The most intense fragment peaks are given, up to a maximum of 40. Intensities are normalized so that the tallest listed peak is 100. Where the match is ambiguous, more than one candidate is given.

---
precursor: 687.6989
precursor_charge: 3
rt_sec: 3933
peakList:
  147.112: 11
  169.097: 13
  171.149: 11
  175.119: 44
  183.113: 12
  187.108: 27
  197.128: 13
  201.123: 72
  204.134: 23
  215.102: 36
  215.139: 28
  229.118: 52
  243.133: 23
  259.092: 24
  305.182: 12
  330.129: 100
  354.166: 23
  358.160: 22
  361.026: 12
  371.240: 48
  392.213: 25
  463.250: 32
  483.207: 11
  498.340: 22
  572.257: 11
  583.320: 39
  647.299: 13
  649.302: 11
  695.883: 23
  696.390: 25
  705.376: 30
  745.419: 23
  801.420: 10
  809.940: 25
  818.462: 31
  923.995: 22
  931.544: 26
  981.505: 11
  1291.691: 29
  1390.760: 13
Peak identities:
147.112,y1
204.134,y2
305.182,y3
392.213,y4
463.250,y5
705.376,y7
818.462,y8
931.544,y9
1291.691,y12
1390.760,y13
695.883,y13++
745.419,y14++
809.940,y15++
923.995,y17++
981.505,y18++
215.102,b2
330.129,b3
572.257,b5
187.108,a2
201.123,DI-CO internal
215.139,IE-CO internal
229.118,DI internal
243.133,IE internal
358.160,DIE internal
696.390,y13++ 13C
Peptide call: VDDIEVVCEKLLEIASTGK 99%
PTMs: none; Error: +1.8 ppm; Backbone bonds with an ion: 15 of 18; From protein: Pyruvate flavodoxin/ferredoxin oxidoreductase domain protein (Cthe_2392, A3DI15); Species: Acetivibrio thermocellus

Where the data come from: Recorded for this sample: organism: SEM1b microbial consortium (Ruminiclostridium thermocellum, Coprothermobacter proteolyticus, Methanothermobacter thermautotrophicus and others); material: cells from culture; medium: spruce cellulose medium; time: 13 h. Enzyme: trypsin. Acquisition details: instrument Q Exactive, fragmentation HCD.